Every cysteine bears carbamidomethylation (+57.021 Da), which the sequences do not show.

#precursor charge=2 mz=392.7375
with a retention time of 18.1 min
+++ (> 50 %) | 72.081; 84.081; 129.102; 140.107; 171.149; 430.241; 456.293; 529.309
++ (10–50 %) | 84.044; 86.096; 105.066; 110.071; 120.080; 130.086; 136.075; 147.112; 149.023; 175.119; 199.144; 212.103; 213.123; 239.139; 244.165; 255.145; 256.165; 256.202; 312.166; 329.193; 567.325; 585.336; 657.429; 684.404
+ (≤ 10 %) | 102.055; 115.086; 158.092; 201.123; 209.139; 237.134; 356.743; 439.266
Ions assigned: 175.119 = y1 +R; 329.193 = y3 +GP; 430.241 = y4 +T; 529.309 = y5 +V; 256.165 = b2 +AK[+56.0262]; 158.092 = y1-NH3; 255.145 = y2-NH3; 312.166 = y3-NH3; 239.139 = b2-NH3; 72.081 = imm(V)
Top hit: AK[+56.0262]VTGPR
Assignment confidence: fairly high, 90%
Mods: propionylation on K2; Elemental formula: C34H61N11O10; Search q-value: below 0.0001

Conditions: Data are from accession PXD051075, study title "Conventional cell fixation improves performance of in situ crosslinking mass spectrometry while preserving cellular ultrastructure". The study covers Escherichia coli and Homo sapiens. Digestion of the proteins employed trypsin. The fragmentation method was HCD, and the measurements were made on Orbitrap Eclipse.